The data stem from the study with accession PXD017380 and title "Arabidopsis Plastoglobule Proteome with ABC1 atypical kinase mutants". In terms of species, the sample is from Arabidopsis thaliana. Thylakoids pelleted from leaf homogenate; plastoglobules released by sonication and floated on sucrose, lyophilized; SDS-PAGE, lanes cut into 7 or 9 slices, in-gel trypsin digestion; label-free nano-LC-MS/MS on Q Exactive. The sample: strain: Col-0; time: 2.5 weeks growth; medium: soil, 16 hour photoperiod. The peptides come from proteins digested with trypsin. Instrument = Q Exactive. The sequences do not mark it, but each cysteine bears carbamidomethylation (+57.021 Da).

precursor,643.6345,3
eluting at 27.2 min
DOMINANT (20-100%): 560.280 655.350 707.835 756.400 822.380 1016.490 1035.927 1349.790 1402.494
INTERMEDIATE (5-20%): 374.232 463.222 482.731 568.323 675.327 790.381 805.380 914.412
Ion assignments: y6+ at 568.323; y7+ at 655.350; y8+ at 756.400; y10+ at 1016.490; y15++ at 822.380; y15-CH4SO++ at 790.381
Ranked matches:
1. DGIETHLM[Oxidation]METSGHGAVK (strong, 85%)
2. DGIETHLMM[Oxidation]ETSGHGAVK (very weak, 5%)
The fragments leave the site open.
Elemental formula: C79H129N23O29S2
Monoisotopic mass: 1927.8768 Da
Intensity explained: 53%
Backbone bonds with an ion: 5 of 17
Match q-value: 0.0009